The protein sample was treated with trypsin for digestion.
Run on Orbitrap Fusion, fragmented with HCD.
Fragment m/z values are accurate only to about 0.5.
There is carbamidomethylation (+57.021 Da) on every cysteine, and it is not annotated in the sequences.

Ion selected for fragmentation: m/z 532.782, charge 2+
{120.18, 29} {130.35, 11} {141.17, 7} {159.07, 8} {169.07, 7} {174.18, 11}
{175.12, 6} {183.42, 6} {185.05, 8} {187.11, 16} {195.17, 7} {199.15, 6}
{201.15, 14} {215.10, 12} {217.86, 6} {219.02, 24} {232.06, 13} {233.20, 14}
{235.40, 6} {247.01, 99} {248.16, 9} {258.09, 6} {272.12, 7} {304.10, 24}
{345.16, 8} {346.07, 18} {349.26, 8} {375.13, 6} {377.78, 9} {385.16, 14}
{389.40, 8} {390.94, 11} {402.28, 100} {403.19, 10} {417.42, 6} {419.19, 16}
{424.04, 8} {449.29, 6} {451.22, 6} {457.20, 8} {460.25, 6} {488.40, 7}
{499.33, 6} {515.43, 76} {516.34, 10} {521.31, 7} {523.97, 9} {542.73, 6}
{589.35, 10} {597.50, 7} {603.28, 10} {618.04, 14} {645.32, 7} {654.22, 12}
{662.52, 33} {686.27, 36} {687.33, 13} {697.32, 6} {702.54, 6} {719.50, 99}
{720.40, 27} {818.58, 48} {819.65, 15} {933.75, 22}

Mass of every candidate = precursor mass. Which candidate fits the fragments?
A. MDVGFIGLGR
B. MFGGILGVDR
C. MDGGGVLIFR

MDVGFIGLGR (A). Count of matched b and y ions: 12 for A, 3 for B and 5 for C.

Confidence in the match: 0.99
Peak annotations: 232.06 is y2; 345.16 is y3; 402.28 is y4; 515.43 is y5; 662.52 is y6; 719.50 is y7; 818.58 is y8; 247.01 is b2; 346.07 is b3; 403.19 is b4; 215.10 is y2-NH3; 385.16 is b4-H2O; 219.02 is a2; 523.97 is p-H2O 2+; 120.18 is imm(F); 516.34 is y5 iso1; 819.65 is y8 iso1